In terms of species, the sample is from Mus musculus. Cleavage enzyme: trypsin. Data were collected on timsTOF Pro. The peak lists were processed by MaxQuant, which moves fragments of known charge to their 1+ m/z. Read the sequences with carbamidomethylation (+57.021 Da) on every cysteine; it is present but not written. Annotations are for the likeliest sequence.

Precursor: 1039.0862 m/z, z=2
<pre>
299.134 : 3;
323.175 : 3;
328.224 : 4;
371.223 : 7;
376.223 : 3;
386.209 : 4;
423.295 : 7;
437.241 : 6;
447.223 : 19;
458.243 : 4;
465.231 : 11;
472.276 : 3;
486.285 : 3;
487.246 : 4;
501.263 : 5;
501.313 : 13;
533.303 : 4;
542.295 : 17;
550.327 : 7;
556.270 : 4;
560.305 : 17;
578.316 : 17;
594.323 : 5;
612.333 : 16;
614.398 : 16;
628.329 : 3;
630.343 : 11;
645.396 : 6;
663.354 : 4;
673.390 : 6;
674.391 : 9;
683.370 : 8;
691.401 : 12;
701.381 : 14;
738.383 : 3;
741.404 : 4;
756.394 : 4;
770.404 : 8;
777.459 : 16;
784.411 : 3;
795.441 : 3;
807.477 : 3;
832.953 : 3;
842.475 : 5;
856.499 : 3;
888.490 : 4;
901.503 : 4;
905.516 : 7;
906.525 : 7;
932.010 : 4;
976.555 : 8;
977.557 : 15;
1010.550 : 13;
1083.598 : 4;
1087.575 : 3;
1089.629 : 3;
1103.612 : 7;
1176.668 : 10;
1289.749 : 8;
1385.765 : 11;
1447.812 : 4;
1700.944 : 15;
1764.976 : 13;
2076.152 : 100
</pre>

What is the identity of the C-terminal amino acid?
Arginine, R.

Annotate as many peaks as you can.
501.313 [y4], 614.398 [y5 +L], 777.459 [y6 +Y], 905.516 [y7 +Q], 976.555 [y8 +A], 1089.629 [y9 +L], 1176.668 [y10 +S], 1289.749 [y11 +I], 1447.812 [y13 +AS], 472.276 [b5], 630.343 [b7 +SA], 701.381 [b8 +A], 901.503 [b10 +SI], 888.490 [y7-NH3], 612.333 [b7-H2O], 683.370 [b8-H2O], 770.404 [b9-H2O], 1083.598 [b12-H2O], 673.390 [a8], 906.525 [y7 isotope]

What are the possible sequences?
VTITGSAASISLAQYLINVR, 0.99

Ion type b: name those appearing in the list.
b5, b7, b8 and b10.

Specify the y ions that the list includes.
y4, y5, y6, y7, y8, y9, y10, y11 and y13.

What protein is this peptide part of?
Poly(rC)-binding protein 2 (Pcbp2, Q61990), residues 332 to 351.

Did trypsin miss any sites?
There are none.